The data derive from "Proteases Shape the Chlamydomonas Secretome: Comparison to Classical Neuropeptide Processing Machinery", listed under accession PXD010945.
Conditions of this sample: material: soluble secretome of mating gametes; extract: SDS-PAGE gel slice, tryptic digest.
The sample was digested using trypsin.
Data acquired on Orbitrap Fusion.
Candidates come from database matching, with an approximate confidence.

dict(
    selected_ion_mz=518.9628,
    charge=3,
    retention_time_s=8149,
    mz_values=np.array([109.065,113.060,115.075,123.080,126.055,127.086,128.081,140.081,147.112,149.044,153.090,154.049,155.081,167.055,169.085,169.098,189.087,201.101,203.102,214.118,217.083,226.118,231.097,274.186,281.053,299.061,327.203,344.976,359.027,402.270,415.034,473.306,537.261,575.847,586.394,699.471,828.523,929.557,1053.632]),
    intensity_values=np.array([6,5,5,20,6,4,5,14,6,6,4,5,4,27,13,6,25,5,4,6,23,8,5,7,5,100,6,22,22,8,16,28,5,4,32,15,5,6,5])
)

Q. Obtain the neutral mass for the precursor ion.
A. 1553.867 Da, where the mass equals 3 times (m/z − 1.00728).

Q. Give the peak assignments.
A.
147.112 → y(1) +K
402.270 → y(4) +AAL
473.306 → y(5) +A
586.394 → y(6) +L
699.471 → y(7) +L
828.523 → y(8) +E
929.557 → y(9) +T
217.083 → b(2) +SE
1053.632 → y(11)-H2O
575.847 → y(12)-H2O++
537.261 → b(6)-H2O
189.087 → a(2)
214.118 → internal-AAA
226.118 → internal-GPA
327.203 → internal-LAAA

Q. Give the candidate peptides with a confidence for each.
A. SELGPAATELLAAALK
ID confidence: 99%

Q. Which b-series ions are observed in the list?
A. b2.

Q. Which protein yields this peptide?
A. Uncharacterized protein (CHLRE_14g630847v5, A8IUU3), residues 363 to 378; number of other genes with the same peptide: 1.

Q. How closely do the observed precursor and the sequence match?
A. Referenced to the computed m/z of 518.9628, the error is +0.1 ppm.